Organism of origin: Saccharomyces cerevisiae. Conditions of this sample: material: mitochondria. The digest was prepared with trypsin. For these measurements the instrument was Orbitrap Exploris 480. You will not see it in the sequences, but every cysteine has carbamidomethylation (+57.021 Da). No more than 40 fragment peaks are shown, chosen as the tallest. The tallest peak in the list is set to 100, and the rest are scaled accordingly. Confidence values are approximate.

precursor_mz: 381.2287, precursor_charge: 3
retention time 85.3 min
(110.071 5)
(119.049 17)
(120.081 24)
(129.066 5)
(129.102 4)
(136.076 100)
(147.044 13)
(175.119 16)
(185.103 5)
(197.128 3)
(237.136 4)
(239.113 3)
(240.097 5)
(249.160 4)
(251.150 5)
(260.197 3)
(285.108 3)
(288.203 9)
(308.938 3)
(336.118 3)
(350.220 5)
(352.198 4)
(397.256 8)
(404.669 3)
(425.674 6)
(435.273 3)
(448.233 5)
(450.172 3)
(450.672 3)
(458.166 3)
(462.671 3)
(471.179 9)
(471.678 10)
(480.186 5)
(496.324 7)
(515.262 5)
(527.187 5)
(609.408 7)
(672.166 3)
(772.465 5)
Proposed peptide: QQIYLVHLK - 99%
Formula: C54H88N14O13 | Calculated monoisotopic mass: 1140.6655 Da | Explained intensity: 51% | Bond coverage: 5 of 8 | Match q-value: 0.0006 | Observed mass: 1140.664 Da | Order not fixed by the main ion series: Q1-I3, L8-K9
Peak annotations: 260.197 (y2), 397.256 (y3), 496.324 (y4), 609.408 (y5), 772.465 (y6), 129.102 (y1-H2O), 239.113 (b2-H2O), 240.097 (b2-NH3), 352.198 (b3-H2O), 515.262 (b4-H2O), 237.136 (internal VH), 251.150 (internal HL), 350.220 (internal LVH), 110.071 (Imm-H), 136.076 (Imm-Y)